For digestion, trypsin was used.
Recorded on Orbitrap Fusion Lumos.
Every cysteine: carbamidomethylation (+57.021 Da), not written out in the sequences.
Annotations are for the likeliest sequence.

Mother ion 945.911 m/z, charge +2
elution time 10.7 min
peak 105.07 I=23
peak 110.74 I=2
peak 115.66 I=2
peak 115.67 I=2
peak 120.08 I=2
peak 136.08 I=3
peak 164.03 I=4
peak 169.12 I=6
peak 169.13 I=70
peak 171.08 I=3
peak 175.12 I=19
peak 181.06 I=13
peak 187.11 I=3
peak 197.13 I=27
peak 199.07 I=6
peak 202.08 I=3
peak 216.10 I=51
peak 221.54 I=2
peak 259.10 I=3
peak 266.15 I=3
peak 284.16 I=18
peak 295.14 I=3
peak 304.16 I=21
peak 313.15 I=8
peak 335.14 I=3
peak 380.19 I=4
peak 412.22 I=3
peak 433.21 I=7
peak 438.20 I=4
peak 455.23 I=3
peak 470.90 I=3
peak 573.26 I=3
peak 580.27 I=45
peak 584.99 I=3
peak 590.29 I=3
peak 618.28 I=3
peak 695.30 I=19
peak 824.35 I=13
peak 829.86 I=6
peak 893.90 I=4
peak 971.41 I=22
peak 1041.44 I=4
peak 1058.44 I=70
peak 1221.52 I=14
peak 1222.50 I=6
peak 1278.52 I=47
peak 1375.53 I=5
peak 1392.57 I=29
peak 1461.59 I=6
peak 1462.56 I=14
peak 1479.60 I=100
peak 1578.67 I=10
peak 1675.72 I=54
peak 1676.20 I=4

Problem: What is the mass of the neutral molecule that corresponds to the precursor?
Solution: 1889.807 Da, obtained as 2 × (m/z − 1.00728).

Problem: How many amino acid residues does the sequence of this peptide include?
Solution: It has 16 residues.

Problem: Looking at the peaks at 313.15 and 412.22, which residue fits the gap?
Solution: The gap is 99.07, which matches valine (V), residue mass 99.07.

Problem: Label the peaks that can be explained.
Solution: 175.12 [y_1] | 304.16 [y_2] | 433.21 [y_3] | 580.27 [y_4] | 695.30 [y_5] | 824.35 [y_6] | 971.41 [y_7] | 1058.44 [y_8] | 1278.52 [y_10] | 1392.57 [y_11] | 1479.60 [y_12] | 1578.67 [y_13] | 1675.72 [y_14] | 216.10 [b_2] | 313.15 [b_3] | 412.22 [b_4] | 1375.53 [y_11-NH3] | 1461.59 [y_12-H2O] | 1462.56 [y_12-NH3] | 829.86 [y_14-NH3(2+)] | 199.07 [b_2-NH3] | 295.14 [b_3-H2O] | 169.13 [int. PV-CO] | 187.11 [int. VS] | 197.13 [int. PV] | 202.08 [int. SN] | 259.10 [int. SNG] | 266.15 [int. PVS-H2O] | 284.16 [int. PVS] | 335.14 [int. NGY] | 455.23 [int. PVSNG] | 618.28 [int. PVSNGY] | 120.08 [imm F] | 136.08 [imm Y]

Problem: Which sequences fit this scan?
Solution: SQPVSNGYSFEDFEER
Match confidence: 99%

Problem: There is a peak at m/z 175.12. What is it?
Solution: The signal at m/z 175.12 is annotated y_1: the last residue (R), charge 1+.

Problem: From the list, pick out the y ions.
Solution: y1, y2, y3, y4, y5, y6, y7, y8, y10, y11, y12, y13 and y14.

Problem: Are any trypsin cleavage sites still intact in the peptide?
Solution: Missed cleavages: none.

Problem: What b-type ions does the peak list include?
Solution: b2, b3 and b4.